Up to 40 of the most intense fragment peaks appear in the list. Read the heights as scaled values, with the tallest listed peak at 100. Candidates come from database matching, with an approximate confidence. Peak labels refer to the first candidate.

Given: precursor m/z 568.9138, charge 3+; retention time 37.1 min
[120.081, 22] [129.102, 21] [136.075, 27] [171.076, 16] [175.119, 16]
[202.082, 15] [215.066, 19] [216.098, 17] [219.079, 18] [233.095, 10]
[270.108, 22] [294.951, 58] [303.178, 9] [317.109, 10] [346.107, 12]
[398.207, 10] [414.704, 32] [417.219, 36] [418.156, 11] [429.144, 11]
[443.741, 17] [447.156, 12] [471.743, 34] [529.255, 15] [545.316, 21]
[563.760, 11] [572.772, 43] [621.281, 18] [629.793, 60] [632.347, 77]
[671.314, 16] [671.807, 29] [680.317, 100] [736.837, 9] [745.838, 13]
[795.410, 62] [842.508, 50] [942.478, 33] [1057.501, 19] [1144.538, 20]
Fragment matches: 120.08 -> immonium F, 136.08 -> immonium Y, 175.12 -> y1, 202.08 -> internal NS, 215.07 -> b2, 216.10 -> internal TN, 233.10 -> internal MT, 303.18 -> y2, 317.11 -> internal NSD, 346.11 -> b3, 398.21 -> y6++, 417.22 -> y3, 418.16 -> internal TNSD, 429.14 -> b4-H2O, 447.16 -> b4, 471.74 -> y7++, 529.26 -> y8++, 545.32 -> y4, 572.77 -> y9++, 621.28 -> y10-NH3++, 629.79 -> y10++, 632.35 -> y5, 671.31 -> y11-H2O++, 671.81 -> y11-NH3++, 680.32 -> y11++, 736.84 -> y12-H2O++, 745.84 -> y12++, 795.41 -> y6, 942.48 -> y7, 1057.50 -> y8, 1144.54 -> y9
Possible peptides:
#1 (ac)-GDMTNSDFYSKNQR 99%
Calculated monoisotopic mass: 1703.7209 Da; Protein match: Plasma membrane calcium-transporting ATPase 2 (ATP2B2, Q01814); Species: Homo sapiens; Observed mass: 1703.720 Da; Stretches of unproven order: G1-D2

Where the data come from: Sample species: Homo sapiens. Peptides were produced with trypsin as the protease. The method of fragmentation was HCD.